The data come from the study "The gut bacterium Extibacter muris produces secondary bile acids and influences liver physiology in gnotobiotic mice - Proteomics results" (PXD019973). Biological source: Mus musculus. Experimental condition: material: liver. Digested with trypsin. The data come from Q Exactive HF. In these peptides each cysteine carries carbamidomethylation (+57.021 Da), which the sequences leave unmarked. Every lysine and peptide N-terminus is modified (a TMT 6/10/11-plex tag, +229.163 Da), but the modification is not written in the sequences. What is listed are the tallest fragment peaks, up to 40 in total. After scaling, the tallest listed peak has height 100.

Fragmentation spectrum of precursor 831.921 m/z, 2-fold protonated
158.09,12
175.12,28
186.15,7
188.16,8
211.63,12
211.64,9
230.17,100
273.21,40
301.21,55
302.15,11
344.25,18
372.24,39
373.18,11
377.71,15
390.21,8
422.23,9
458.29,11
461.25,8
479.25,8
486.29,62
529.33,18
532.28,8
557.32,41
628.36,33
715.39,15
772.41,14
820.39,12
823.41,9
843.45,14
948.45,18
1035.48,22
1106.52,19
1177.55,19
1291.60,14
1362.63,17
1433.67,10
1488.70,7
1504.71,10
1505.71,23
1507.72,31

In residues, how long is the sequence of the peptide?
Its length is 18 residues.

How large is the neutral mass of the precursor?
The calculation (m/z − 1.00728) × 2 returns 1661.827 Da.

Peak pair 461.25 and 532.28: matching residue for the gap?
Gap: 71.03 | Match: alanine (A) | Residue mass: 71.04

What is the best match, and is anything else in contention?
AANAASGAGGSSAAAGSR 99%

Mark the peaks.
230.17 -> cleaved tag, 486.29 -> b3+, 301.21 -> b1+, 557.32 -> b4+, 273.21 -> a1+, 372.24 -> b2+, 628.36 -> b5+, 175.12 -> y1+, 1035.48 -> y13+, 1106.52 -> y14+, 1177.55 -> y15+, 529.33 -> a4+, 344.25 -> a2+, 948.45 -> y12+, 1362.63 -> y17+, 715.39 -> b6+, 772.41 -> b7+, 1291.60 -> y16+, 843.45 -> b8+, 158.09 -> y1-NH3+, 820.39 -> y10+, 458.29 -> a3+, 302.15 -> y3-NH3+, 373.18 -> y4-NH3+, 823.41 -> prec-NH3++, 390.21 -> y4+, 532.28 -> y6+, 461.25 -> y5+